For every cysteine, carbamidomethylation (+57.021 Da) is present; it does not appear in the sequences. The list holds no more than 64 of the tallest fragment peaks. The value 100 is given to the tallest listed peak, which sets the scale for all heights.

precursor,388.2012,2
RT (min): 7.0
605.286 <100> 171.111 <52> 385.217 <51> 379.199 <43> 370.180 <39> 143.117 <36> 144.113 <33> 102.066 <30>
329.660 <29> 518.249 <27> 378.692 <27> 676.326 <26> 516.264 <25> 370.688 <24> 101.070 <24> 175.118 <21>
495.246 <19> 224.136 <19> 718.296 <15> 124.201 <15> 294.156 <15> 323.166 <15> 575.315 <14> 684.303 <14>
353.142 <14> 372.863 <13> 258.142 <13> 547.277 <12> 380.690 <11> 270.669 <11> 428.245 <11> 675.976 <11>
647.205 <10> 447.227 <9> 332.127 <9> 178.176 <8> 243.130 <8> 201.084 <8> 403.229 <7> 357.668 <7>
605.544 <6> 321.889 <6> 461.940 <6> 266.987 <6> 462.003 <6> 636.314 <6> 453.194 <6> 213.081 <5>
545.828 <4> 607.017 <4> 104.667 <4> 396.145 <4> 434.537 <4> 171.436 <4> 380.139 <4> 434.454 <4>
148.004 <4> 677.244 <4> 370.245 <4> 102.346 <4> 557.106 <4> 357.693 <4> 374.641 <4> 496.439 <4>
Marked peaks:
y1	175.12
y3	403.23
y4	518.25
y5	605.29
y6	676.33
b2	171.11
b3	258.14
y3-H2O	385.22
y6-H2O++	329.66
a2	143.12
parent-H2O++	379.20
Sequence: VASDLDR - 0.95
Elemental formula: C31H54N10O13 | Calculated monoisotopic mass: 774.3872 Da | Precursor error: +0.9 ppm | Share of listed intensity explained: 41% | Species: Homo sapiens | Neutral mass: 774.388 Da | Residues the ladder does not order: L5-D6

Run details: This sample is of Homo sapiens origin. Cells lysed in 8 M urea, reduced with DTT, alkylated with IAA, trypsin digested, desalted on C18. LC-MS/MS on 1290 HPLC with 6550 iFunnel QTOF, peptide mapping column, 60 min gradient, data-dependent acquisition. Conditions of this sample: strain: HepaRG; material: differentiated HepaRG cells; genotype: vector control. The peptides come from proteins digested with trypsin. Instrument: 6550 iFunnel Q-TOF LC/MS.